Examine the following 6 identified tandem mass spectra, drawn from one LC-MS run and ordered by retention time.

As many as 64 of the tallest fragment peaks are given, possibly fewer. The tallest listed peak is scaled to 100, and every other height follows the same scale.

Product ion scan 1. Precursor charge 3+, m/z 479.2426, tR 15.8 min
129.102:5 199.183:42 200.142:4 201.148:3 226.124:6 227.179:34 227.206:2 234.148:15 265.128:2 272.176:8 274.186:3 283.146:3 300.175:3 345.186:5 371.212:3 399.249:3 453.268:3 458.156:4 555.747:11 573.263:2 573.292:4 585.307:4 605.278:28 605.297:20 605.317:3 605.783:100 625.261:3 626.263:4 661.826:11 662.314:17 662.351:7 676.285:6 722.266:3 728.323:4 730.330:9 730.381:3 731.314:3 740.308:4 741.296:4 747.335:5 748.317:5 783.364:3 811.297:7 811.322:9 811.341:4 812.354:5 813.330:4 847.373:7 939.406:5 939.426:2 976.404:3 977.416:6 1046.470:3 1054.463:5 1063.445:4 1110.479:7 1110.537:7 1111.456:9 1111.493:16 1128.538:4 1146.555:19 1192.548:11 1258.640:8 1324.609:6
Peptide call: ILVGNKADM[Oxidation]DESK
Conf.: secure, 99%
Calculated monoisotopic mass: 1434.7024 Da
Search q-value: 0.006
Ions assigned: y1-H2O = 129.102; a2 = 199.183; b2 = 227.179; y2 = 234.148; GNK internal = 300.175; y3-H2O = 345.186; GNKA internal = 371.212; y10^2+ = 555.747; y11^2+ = 605.278; y5 = 625.261; y12^2+ = 661.826; y6-CH4SO = 676.285; y6-H2O = 722.266; y7 = 811.322; y8 = 939.406; y10 = 1110.479; y11-NH3 = 1192.548; y12-CH4SO = 1258.640

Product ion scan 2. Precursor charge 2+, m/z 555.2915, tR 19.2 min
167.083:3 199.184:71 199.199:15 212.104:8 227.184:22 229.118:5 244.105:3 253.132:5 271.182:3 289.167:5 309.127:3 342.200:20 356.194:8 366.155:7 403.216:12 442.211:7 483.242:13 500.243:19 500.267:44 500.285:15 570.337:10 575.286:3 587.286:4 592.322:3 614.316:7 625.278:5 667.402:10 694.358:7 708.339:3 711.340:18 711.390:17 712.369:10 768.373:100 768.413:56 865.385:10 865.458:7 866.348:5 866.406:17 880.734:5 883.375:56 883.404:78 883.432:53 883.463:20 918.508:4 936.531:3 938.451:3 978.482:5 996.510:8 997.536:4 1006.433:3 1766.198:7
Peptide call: LIDGPNPNNR
Conf.: secure, 99%
Calculated monoisotopic mass: 1108.5625 Da
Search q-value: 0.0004
Ions assigned: a2 = 199.184; PN internal = 212.104; b2 = 227.184; ID internal = 229.118; y2 = 289.167; b3 = 342.200; y6^2+ = 356.194; y3 = 403.216; y8^2+ = 442.211; y4-NH3 = 483.242; y4 = 500.267; b6-H2O = 592.322; y5 = 614.316; y6-NH3 = 694.358; y6 = 711.340; y7 = 768.373; y8-H2O = 865.385; y8-NH3 = 866.348; y8 = 883.404; y9-H2O = 978.482; y9 = 996.510

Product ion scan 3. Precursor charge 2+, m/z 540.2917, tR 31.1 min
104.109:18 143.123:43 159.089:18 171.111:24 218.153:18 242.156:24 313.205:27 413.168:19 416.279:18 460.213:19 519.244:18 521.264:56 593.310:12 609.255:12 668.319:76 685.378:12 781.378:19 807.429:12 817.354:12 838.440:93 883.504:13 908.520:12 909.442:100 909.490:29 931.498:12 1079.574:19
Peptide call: AVAGLFSSEAK
Conf.: secure, 99%
Calculated monoisotopic mass: 1078.5659 Da
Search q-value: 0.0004
Ions assigned: a2 = 143.123; b2 = 171.111; y2 = 218.153; b3 = 242.156; y5 = 521.264; y6 = 668.319; y7 = 781.378; y8 = 838.440; y9 = 909.490; prec = 1079.574

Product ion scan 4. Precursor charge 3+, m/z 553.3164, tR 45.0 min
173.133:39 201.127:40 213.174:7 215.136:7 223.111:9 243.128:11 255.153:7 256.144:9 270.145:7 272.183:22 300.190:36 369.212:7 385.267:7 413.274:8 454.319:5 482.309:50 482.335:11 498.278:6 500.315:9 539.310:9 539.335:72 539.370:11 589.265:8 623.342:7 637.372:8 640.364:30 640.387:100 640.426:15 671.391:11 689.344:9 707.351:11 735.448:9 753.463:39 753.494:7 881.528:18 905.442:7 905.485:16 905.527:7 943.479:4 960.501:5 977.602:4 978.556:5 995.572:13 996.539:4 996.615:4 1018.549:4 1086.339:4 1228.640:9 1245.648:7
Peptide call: SLVLSYNQLTGPIPR
Conf.: secure, 99%
Calculated monoisotopic mass: 1656.9199 Da
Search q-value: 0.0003
Ions assigned: a2 = 173.133; b2 = 201.127; y2-NH3 = 255.153; y2 = 272.183; b3 = 300.190; LTGP internal = 369.212; y3 = 385.267; b4 = 413.274; y4 = 482.309; y9^2+ = 498.278; b5 = 500.315; y5 = 539.335; y11^2+ = 623.342; y6 = 640.387; y12-NH3^2+ = 671.391; y7-H2O = 735.448; y7 = 753.463; y8 = 881.528; b8 = 905.485; y9-NH3 = 978.556; y9 = 995.572; b9 = 1018.549; y11-NH3 = 1228.640; y11 = 1245.648

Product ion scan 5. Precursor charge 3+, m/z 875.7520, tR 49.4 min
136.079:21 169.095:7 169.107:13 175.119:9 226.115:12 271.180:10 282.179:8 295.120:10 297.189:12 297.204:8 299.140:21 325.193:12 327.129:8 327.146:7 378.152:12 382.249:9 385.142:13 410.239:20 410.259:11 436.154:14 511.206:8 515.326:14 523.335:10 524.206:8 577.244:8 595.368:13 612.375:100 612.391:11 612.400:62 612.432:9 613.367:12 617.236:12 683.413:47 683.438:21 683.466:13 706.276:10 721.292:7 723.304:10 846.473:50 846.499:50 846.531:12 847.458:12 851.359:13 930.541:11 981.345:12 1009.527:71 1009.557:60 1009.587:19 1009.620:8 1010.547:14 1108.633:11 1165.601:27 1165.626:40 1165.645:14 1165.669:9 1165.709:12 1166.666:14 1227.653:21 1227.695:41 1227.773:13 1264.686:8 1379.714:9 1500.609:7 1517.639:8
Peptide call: QGDTSYAQM[Oxidation]FTDVGVYYAPGAVLR
Conf.: secure, 99%
Calculated monoisotopic mass: 2624.2217 Da
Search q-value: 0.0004
Ions assigned: Imm-Y = 136.079; y1 = 175.119; y2-NH3 = 271.180; PGAV internal = 325.193; b4-NH3 = 385.142; y5 = 515.326; y6-NH3 = 595.368; y6 = 612.391; y7 = 683.413; b7-NH3 = 706.276; b7 = 723.304; y8 = 846.473; b8 = 851.359; b9-NH3 = 981.345; y9 = 1009.557; y9 isotope = 1010.547; y10 = 1108.633; y11 = 1165.645; y11 isotope = 1166.666; y12 = 1264.686; y13 = 1379.714; b14-NH3 = 1500.609; b14 = 1517.639

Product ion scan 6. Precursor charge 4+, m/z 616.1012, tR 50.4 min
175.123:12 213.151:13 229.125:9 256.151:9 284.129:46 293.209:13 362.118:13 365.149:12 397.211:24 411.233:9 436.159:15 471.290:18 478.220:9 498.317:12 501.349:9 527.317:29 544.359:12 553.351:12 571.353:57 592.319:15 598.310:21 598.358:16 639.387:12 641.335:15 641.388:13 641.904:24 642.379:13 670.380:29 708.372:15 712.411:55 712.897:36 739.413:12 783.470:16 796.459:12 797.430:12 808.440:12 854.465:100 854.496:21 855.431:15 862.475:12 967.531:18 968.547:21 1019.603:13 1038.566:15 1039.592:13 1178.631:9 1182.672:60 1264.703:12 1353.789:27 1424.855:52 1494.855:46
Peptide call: KLESLPADLAAAVEGGRIPGEIVR
Conf.: probable, 90%
Calculated monoisotopic mass: 2460.3700 Da
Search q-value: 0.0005
Ions assigned: y1 = 175.123; DL internal = 229.125; PAD internal = 284.129; LPAD internal = 397.211; y4-H2O = 498.317; y10^2+ = 527.317; b5-H2O = 553.351; b5 = 571.353; y12^2+ = 641.388; y6 = 670.380; y14^2+ = 712.411; b7 = 739.413; y7 = 783.470; b8 = 854.465; b9 = 967.531; b9 isotope = 968.547; b10 = 1038.566; y11 = 1182.672; y12-NH3 = 1264.703; y15 = 1494.855

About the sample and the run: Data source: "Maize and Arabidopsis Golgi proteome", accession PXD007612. The study's record names Arabidopsis thaliana and Zea mays. The protease here was trypsin. MS used: TripleTOF 5600.